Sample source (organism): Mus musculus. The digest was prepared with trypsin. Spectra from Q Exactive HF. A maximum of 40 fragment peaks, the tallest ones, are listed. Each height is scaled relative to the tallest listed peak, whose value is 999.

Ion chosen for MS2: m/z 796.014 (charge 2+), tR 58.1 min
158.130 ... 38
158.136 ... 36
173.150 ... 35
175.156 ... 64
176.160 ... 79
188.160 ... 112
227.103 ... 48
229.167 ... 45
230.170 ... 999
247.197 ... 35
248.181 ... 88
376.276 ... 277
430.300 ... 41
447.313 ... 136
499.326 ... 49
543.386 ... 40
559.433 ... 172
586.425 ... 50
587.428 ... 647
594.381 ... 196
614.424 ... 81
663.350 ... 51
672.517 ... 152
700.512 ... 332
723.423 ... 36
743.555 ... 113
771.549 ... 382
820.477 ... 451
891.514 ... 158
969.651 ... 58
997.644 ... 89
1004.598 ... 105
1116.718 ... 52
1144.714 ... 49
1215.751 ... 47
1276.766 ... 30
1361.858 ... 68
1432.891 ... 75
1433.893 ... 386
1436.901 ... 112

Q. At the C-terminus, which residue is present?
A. Residue: lysine (K).

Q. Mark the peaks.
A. y1 = 376.276; y2 = 447.313; y3 = 594.381; y4 = 723.423; y5 = 820.477; y6 = 891.514; y7 = 1004.598; b1 = 587.428; b2 = 700.512; b3 = 771.549; b5 = 997.644; b5^2 = 499.326; b6 = 1144.714; b7 = 1215.751; a1 = 559.433; a2 = 672.517; a3 = 743.555; a5 = 969.651; a6 = 1116.718; internal PE = 227.103; whole tag = 230.170

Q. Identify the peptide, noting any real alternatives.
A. [+229.1629]-K[+229.1629]LAPEFAK[+229.1629] (99%)

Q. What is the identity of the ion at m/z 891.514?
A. m/z 891.514 is labelled y6, which refers to the last 6 residues (APEFAK), charge 1+.

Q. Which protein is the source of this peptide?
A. Peroxiredoxin-6 (Prdx6, O08709), residues 56 to 63 (other genes whose proteins hold it: 1).

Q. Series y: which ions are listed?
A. y1, y2, y3, y4, y5, y6 and y7.

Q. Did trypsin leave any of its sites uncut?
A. 1; cleavage was missed after K1.